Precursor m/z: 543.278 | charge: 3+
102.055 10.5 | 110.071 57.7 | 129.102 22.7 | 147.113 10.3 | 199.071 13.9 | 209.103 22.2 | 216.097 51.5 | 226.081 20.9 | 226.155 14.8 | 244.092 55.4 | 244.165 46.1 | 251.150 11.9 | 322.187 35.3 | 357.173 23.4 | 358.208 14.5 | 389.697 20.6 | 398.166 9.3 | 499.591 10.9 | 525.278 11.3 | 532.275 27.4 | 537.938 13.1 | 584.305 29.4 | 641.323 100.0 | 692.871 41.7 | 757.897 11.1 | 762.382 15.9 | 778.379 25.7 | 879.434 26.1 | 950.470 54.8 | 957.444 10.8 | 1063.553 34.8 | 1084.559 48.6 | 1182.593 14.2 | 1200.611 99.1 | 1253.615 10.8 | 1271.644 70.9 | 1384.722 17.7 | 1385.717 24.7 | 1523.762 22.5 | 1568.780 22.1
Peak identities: y1 +K = 147.113 | y2 +P = 244.165 | y3 +N = 358.208 | y5 +PE = 584.305 | y6 +G = 641.323 | y7 +H = 778.379 | y7^2 = 389.697 | y8 +T = 879.434 | y9 +A = 950.470 | y10 +L = 1063.553 | y10^2 = 532.275 | y11 +H = 1200.611 | y12 +A = 1271.644 | y13 +L = 1384.722 | y13^2 = 692.871 | b2 +NE = 244.092 | b3 +L = 357.173 | y1-18 = 129.102 | y2-18 = 226.155 | y11-18 = 1182.593 | b2-18 = 226.081 | a2 = 216.097 | internal AH = 209.103 | internal HL = 251.150 | internal LAH = 322.187 | internal GPEN = 398.166 | imm. E = 102.055 | imm. H = 110.071 | y13+i = 1385.717
Sequence: NELAHLATHGPENPK (almost certain)
Mods: none; Chemical formula: C70H110N22O23; Monoisotopic mass: 1626.8114 Da; Share of listed intensity explained: 84%; Precursor neutral mass: 1626.812 Da; Order not shown by the fragments: N1-E2, P11-E12

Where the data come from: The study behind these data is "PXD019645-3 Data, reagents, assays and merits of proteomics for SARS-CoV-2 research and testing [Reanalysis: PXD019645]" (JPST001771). Conditions of this sample: material: cells. Proteins were cut into peptides with trypsin. Spectrometer: Orbitrap Fusion Lumos.